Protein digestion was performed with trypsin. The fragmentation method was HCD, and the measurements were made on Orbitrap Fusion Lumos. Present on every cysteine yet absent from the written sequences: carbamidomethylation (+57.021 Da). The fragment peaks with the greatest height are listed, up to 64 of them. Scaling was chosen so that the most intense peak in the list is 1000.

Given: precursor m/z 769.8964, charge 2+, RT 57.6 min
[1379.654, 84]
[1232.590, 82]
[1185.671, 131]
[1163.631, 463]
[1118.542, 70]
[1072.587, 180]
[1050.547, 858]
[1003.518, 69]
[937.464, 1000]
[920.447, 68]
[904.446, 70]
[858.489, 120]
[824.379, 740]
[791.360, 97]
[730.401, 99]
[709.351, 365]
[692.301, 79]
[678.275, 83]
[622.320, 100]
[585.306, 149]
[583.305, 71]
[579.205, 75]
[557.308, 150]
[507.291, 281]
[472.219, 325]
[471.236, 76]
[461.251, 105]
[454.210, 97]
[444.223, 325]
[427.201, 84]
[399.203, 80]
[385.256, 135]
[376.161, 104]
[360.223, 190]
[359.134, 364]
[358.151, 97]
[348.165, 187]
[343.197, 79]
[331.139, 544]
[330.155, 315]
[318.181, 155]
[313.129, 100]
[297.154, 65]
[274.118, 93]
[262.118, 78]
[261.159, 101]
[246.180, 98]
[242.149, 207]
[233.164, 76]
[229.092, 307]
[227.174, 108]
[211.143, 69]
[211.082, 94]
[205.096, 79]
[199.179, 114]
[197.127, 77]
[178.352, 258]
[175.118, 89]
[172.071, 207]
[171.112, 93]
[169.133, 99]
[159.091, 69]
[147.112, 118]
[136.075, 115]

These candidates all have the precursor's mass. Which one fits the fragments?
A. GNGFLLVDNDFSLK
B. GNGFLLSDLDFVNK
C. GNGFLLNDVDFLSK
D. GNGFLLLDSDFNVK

D, that is, GNGFLLLDSDFNVK. Match counts for b and y ions: 7 for A, 11 for B, 7 for C and 13 for D.

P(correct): 0.98
Identified fragments: 937.464: y8 | 1050.547: y9 | 824.379: y7 | 1163.631: y10 | 709.351: y6 | 359.134: b4-NH3 | 472.219: b5-NH3 | 229.092: b3 | 507.291: y4 | 172.071: b2 | 360.223: y3 | 348.165: a4 | 318.181: int. GFL | 585.306: b6-NH3 | 147.112: y1 | 199.179: int. LL-CO | 227.174: int. LL | 376.161: b4 | 261.159: int. FL | 622.320: y5 | 246.180: y2 | 358.151: b4-H2O | 211.082: b3-H2O | 343.197: y3-NH3 | 205.096: int. GF | 262.118: int. FN | 471.236: b5-H2O | 233.164: int. FL-CO | 920.447: y8-NH3